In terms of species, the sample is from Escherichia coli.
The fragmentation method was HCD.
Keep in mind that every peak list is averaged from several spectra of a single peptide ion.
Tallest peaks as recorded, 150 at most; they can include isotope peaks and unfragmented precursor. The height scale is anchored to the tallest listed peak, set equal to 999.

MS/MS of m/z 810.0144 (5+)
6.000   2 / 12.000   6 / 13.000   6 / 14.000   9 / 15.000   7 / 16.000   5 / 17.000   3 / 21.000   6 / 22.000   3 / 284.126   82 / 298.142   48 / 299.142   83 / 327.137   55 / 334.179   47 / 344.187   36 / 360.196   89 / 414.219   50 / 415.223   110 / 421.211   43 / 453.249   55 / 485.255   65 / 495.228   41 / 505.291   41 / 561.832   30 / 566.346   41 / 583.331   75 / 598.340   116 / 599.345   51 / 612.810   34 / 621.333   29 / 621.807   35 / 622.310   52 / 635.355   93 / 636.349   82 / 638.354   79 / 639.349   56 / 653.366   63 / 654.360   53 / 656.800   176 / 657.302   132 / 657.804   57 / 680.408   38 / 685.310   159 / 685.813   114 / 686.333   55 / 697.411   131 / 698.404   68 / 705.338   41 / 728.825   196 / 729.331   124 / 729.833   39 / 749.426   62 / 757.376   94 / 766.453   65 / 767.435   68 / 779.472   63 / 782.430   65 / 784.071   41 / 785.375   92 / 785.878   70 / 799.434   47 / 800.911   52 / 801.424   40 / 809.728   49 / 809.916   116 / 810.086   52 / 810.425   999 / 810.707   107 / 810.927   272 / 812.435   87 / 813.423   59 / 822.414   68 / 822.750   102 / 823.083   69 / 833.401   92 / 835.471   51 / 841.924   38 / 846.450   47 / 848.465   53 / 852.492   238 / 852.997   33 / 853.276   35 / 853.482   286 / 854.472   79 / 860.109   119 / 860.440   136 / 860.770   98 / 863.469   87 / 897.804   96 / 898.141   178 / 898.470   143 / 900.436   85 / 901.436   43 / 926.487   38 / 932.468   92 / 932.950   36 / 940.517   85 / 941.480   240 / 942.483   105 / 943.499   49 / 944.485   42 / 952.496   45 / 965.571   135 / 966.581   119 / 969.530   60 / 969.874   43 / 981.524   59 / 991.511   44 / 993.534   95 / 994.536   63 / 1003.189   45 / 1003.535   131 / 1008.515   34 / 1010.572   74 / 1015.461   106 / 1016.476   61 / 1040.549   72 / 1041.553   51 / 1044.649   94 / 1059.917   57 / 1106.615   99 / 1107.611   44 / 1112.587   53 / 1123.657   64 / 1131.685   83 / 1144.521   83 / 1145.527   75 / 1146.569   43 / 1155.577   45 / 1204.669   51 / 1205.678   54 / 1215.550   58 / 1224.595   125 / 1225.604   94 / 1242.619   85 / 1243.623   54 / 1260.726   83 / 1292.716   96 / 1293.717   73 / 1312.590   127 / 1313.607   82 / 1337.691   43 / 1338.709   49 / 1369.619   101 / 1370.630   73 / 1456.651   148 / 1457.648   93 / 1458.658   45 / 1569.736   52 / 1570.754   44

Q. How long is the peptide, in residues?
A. It contains 36 residues.

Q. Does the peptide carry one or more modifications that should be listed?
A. No modifications to list.

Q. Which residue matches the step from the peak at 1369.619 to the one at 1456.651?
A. The peaks are 87.032 apart, matching serine (S) with residue mass 87.032.

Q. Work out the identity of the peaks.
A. PAE internal = 298.142; b3 = 414.219; VDSI internal = 415.223; b4 = 485.255; b5 = 598.340; b5 13C = 599.345; b11-H2O++ = 612.810; b11++ = 621.807; b11++ 13C = 622.310; y11++ = 656.800; y11++ 13C = 657.302; y11++ 13C2 = 657.804; y12++ = 685.310; y12++ 13C = 685.813; b6 = 697.411; b6 13C = 698.404; y13++ = 728.825; y13++ 13C = 729.331; y13++ 13C2 = 729.833; b14-H2O++ = 782.430; y21+++ = 784.071; y14++ = 785.375; y14++ 13C = 785.878; b7 = 812.435; y22+++ = 822.414; y22+++ 13C = 822.750; y22+++ 13C2 = 823.083; y15-NH3++ = 833.401; y15++ = 841.924; y23+++ = 860.109; y23+++ 13C = 860.440; y23+++ 13C2 = 860.770; y24+++ = 897.804; y24+++ 13C = 898.141; y24+++ 13C2 = 898.470; y7 = 900.436; y7 13C = 901.436; b8 = 941.480; b8 13C = 942.483; b8 13C2 = 943.499; y8 = 1015.461; y8 13C = 1016.476; b9 = 1040.549; b9 13C = 1041.553; y9 = 1144.521; y9 13C = 1145.527; b10 = 1155.577; y10 = 1215.550; b11-H2O = 1224.595; b11-H2O 13C = 1225.604; b11 = 1242.619; b11 13C = 1243.623; y11 = 1312.590; y11 13C = 1313.607; b12-H2O = 1337.691; b12-H2O 13C = 1338.709; y12 = 1369.619; y12 13C = 1370.630; y13 = 1456.651; y13 13C = 1457.648; y13 13C2 = 1458.658; y14 = 1569.736; y14 13C = 1570.754

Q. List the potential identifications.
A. LHYALVDEVDSILIDEARTPLIISGPAEDSSEMYKR (0.99)